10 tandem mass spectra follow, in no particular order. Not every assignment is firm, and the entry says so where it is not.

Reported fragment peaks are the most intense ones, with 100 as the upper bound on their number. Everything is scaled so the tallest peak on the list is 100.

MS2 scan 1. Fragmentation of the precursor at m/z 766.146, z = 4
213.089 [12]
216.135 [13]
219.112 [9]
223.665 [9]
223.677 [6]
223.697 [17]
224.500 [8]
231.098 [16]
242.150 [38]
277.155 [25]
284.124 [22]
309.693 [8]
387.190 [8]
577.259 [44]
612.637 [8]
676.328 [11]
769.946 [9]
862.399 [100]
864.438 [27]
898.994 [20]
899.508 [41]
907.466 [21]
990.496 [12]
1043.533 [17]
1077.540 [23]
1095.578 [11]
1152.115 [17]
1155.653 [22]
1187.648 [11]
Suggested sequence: AVATESEANFISVRGPELLSKWVGESER (confidence 90%)
Monoisotopic mass: 3060.5516 Da
Share of listed intensity explained: 55%
Marked peaks:
internal TE-H2O: 213.089
internal SK: 216.135
internal TE: 231.098
b_3: 242.150
internal GPE: 284.124
y_5: 577.259
y_6: 676.328
y_7: 862.399
y_8: 990.496
y_9: 1077.540
y_20²⁺: 1152.115
y_21²⁺: 1187.648

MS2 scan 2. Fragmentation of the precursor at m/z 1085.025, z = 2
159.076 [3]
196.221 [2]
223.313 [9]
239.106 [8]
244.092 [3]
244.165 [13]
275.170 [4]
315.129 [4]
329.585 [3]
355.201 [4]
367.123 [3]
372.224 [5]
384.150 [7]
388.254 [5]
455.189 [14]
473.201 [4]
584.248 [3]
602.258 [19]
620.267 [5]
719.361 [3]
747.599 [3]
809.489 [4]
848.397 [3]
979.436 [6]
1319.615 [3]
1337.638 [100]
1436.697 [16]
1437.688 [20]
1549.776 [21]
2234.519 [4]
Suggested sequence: SAGADAFLVGTSIMETDDIGAK (confidence 90%)
Monoisotopic mass: 2168.0307 Da
Share of listed intensity explained: 80%
Marked peaks:
b_2: 159.076
internal GAD: 244.092
y_3: 275.170
internal AGAD: 315.129
b_5-H2O: 384.150
y_4: 388.254
b_6-H2O: 455.189
b_6: 473.201
b_7-H2O: 602.258
b_7: 620.267
y_7: 719.361
y_8: 848.397
y_9: 979.436
y_13-H2O: 1319.615
y_13: 1337.638
y_14: 1436.697
y_14 M+1: 1437.688
y_15: 1549.776

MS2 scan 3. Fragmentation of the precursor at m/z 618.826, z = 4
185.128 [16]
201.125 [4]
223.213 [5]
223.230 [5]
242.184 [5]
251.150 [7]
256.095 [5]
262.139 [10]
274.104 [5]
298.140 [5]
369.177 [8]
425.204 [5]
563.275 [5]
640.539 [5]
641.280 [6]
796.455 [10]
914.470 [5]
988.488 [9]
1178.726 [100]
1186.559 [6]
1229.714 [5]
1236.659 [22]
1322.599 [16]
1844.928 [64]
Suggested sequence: IADSLKPAILQHGVMKESEYDK (confidence 90%)
Monoisotopic mass: 2471.2730 Da
Share of listed intensity explained: 45%
Marked peaks:
b_2: 185.128
internal SL: 201.125
internal LK: 242.184
y_2: 262.139
internal ADS: 274.104
b_4-H2O: 369.177
y_3: 425.204
y_5: 641.280
b_8: 796.455
y_11: 1322.599
y_16: 1844.928

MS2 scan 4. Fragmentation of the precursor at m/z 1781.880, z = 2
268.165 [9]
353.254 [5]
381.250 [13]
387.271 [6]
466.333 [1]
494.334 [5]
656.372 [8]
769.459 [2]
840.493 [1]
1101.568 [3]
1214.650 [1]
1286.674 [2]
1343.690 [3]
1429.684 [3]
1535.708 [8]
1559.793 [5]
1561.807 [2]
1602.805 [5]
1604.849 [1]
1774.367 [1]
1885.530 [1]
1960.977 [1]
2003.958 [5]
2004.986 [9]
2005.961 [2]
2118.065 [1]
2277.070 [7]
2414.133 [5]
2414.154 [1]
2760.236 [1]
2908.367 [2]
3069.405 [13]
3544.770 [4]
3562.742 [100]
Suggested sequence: PVAILPDVSEQHC[+57.0215]IGC[+57.0215]ALC[+57.0215]VEIC[+57.0215]TALGPDVLR (confidence 90%)
Monoisotopic mass: 3561.7452 Da
Share of listed intensity explained: 84%
Marked peaks:
b_3: 268.165
a_4: 353.254
b_4: 381.250
y_3: 387.271
b_5: 494.334
y_6: 656.372
y_7: 769.459
y_8: 840.493
y_10: 1101.568
y_11: 1214.650
b_12: 1286.674
y_12: 1343.690
b_13-NH3: 1429.684
b_14: 1559.793
y_14: 1602.805
b_18: 1960.977
y_18: 2003.958
y_20: 2277.070
y_21: 2414.154
y_27: 3069.405
parent: 3562.742

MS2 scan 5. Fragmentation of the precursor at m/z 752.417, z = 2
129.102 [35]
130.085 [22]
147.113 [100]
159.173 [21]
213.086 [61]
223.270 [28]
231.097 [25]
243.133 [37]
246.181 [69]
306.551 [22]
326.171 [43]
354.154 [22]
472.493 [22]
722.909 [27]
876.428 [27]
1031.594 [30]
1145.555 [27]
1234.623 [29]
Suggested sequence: ETIEESTNKILVK (confidence 90%)
Monoisotopic mass: 1502.8192 Da
Share of listed intensity explained: 60%
Marked peaks:
y_1-H2O: 129.102
y_1-NH3: 130.085
y_1: 147.113
b_2-H2O: 213.086
b_2: 231.097
internal IE: 243.133
y_2: 246.181
b_3-H2O: 326.171

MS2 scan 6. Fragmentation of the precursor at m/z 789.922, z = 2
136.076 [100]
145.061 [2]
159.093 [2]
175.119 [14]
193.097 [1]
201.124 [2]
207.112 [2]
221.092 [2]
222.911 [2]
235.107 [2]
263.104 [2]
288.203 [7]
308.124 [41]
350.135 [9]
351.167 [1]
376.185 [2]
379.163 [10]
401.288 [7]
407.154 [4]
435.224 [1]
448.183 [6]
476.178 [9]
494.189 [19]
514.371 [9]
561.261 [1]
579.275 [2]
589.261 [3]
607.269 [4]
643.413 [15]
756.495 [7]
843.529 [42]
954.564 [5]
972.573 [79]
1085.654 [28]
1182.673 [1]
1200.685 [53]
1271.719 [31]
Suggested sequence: SGYADIESIELLIR (confidence 99%)
Monoisotopic mass: 1577.8301 Da
Share of listed intensity explained: 97%
Marked peaks:
immonium Y: 136.076
b_2: 145.061
y_1: 175.119
internal GY-CO: 193.097
internal SI: 201.124
internal YA-CO: 207.112
internal GY: 221.092
internal YA: 235.107
y_2: 288.203
b_3: 308.124
internal YAD: 350.135
a_4: 351.167
b_4: 379.163
y_3: 401.288
internal GYAD: 407.154
b_5-H2O: 476.178
b_5: 494.189
y_4: 514.371
a_6: 579.275
b_6-H2O: 589.261
b_6: 607.269
y_5: 643.413
y_6: 756.495
y_7: 843.529
y_8-H2O: 954.564
y_8: 972.573
y_9: 1085.654
y_10-H2O: 1182.673
y_10: 1200.685
y_11: 1271.719

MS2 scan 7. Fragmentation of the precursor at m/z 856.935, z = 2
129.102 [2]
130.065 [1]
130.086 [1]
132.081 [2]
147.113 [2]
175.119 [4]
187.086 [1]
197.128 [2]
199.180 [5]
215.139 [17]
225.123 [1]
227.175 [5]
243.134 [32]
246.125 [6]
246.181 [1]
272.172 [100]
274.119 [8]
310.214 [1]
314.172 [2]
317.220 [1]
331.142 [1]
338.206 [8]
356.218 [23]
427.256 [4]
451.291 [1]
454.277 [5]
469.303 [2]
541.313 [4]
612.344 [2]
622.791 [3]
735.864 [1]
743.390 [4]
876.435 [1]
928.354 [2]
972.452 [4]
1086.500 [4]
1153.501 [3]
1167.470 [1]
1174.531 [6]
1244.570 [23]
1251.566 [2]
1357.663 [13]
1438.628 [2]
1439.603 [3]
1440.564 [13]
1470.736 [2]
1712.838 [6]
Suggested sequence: EIILASNNDMASHAVK (confidence 99%)
Monoisotopic mass: 1711.8563 Da
Share of listed intensity explained: 49%
Marked peaks:
y_1-H2O: 129.102
y_1-NH3: 130.086
y_1: 147.113
internal II-CO: 199.180
a_2: 215.139
b_2-H2O: 225.123
internal II: 227.175
b_2: 243.134
y_2: 246.181
y_3: 317.220
b_3-H2O: 338.206
b_3: 356.218
b_4-H2O: 451.291
y_4: 454.277
b_4: 469.303
y_5: 541.313
y_6: 612.344
y_12²⁺: 622.791
y_14²⁺: 735.864
y_7: 743.390
y_9: 972.452
y_10: 1086.500
y_12: 1244.570
y_13: 1357.663
y_14: 1470.736

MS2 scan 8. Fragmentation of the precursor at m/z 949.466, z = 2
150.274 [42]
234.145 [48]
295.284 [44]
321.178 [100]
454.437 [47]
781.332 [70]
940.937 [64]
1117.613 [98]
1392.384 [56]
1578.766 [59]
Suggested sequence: RVASLEQAVYGNSSDSSK (confidence 60%)
Marked peaks:
y_2: 234.145
y_3: 321.178
y_8: 781.332
parent-NH3²⁺: 940.937
b_10: 1117.613

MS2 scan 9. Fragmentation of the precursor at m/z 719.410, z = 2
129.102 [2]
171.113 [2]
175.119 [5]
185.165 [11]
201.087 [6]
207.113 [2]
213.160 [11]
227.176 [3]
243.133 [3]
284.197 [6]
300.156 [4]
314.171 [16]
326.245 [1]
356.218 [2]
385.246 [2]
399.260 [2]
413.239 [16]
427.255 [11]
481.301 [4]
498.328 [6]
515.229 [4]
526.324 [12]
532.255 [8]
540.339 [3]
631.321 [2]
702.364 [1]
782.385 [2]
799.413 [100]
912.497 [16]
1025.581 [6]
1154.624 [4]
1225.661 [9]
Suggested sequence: LVAELIPAVPMER (confidence 99%)
Monoisotopic mass: 1436.8061 Da
Share of listed intensity explained: 95%
Marked peaks:
internal VA: 171.113
y_1: 175.119
a_2: 185.165
internal AE: 201.087
b_2: 213.160
internal LI: 227.176
internal EL: 243.133
b_3: 284.197
internal VAE: 300.156
internal AEL: 314.171
internal ELI: 356.218
a_4: 385.246
b_4: 413.239
internal AELI: 427.255
a_5: 498.328
y_4-NH3: 515.229
b_5: 526.324
y_4: 532.255
y_5: 631.321
y_6: 702.364
y_7-NH3: 782.385
y_7: 799.413
y_8: 912.497
y_9: 1025.581
y_10: 1154.624
y_11: 1225.661

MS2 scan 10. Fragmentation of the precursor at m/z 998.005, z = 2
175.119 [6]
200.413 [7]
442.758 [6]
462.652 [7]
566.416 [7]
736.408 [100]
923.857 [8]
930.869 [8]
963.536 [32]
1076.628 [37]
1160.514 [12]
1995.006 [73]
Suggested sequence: AMEEESNKIQVPHVEVR (confidence 90%)
Monoisotopic mass: 1993.9891 Da
Share of listed intensity explained: 86%
Marked peaks:
y_1: 175.119
y_6: 736.408
y_8: 963.536
y_9: 1076.628
b_10: 1160.514
parent: 1995.006

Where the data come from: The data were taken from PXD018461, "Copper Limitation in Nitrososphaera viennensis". The biological material was derived from Nitrososphaera viennensis EN76. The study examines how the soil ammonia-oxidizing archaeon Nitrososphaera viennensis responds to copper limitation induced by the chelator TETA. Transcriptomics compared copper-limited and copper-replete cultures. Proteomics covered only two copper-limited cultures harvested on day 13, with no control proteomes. Protease for the digest: trypsin. Tandem mass spectra were obtained on Q Exactive Plus. Multiply charged fragments may be listed at their singly charged m/z, since the data were charge-deconvoluted.